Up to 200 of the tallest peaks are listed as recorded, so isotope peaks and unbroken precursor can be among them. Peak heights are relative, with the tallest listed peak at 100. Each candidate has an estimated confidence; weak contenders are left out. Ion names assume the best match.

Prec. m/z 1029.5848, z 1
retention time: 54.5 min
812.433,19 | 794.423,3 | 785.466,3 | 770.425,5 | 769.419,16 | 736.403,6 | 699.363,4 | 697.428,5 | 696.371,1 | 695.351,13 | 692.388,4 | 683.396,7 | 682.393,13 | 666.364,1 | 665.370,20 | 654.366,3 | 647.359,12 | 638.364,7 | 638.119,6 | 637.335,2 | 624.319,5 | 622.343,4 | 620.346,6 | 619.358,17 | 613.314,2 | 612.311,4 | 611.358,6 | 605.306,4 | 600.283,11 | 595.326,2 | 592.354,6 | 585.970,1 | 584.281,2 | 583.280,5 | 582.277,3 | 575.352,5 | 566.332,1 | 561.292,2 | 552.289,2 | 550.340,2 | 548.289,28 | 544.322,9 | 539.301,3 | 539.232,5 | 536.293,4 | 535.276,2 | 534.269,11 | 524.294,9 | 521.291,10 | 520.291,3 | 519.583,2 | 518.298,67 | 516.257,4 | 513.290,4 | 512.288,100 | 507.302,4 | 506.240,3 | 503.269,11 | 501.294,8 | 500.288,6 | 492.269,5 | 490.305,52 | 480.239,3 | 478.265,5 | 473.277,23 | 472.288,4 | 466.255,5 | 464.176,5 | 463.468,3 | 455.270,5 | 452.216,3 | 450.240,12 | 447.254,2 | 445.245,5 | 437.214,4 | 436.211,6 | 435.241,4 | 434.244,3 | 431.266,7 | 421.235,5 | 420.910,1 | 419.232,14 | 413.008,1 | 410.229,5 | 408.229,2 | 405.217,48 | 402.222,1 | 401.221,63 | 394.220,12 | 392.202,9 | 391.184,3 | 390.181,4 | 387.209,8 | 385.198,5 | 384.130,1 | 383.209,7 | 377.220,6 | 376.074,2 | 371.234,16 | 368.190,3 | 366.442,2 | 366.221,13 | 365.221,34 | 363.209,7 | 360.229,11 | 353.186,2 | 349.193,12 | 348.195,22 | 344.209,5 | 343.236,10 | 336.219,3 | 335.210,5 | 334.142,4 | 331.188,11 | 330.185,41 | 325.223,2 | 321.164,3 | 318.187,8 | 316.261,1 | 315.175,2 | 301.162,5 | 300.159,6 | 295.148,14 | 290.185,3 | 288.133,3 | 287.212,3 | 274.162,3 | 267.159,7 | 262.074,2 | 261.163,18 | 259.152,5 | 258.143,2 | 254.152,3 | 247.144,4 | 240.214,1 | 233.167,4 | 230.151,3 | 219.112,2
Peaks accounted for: {"365.221": "y3+ +FAK", "512.288": "y4+ +F", "611.358": "y5+ +V", "682.393": "y6+ +A", "769.419": "y7+ +S", "261.163": "b2+ +FL", "348.195": "b3+ +S", "419.232": "b4+ +A", "518.298": "b5+ +V", "665.370": "b6+ +F", "812.433": "b7+ +F", "401.221": "b4-H2O+", "500.288": "b5-H2O+", "647.359": "b6-H2O+", "794.423": "b7-H2O+", "233.167": "a2+", "490.305": "a5+", "258.143": "int SAV", "318.187": "int AVF", "371.234": "int LSAV", "394.220": "int VFF", "405.217": "int SAVF", "366.221": "y3+ M+1", "402.222": "b4-H2O+ M+1", "513.290": "y4+ M+1", "666.364": "b6+ M+1", "683.396": "y6+ M+1", "770.425": "y7+ M+1"}
Call: FLSAVFFAK
Estimated confidence: 99%
Molecular formula: C53H76N10O11
Calculated mass: 1028.5695 Da
Precursor mass error: +7.8 ppm
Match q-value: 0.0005
Protein match: Large ribosomal subunit protein bL33m (MRPL33, O75394)
Protein positions: 2-10
Measured neutral mass: 1028.578 Da

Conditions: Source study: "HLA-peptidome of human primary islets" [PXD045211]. The sample derives from Homo sapiens. Islets lysed by bead beating in IGEPAL buffer; HLA-I complexes immunoprecipitated with W6/32 beads, peptides acid-eluted, 5 kDa filtered, C18 cleaned; nanoElute Aurora C18 60 min gradient on timsTOF SCP, DDA-PASEF. Conditions of this sample: material: pancreatic islets; clinical group: non-diabetic donor; treatment: none (untreated); extract: HLA class I-bound peptides (W6/32 immunoprecipitation). These are peptides measured without any protease digest. Data were collected on timsTOF SCP.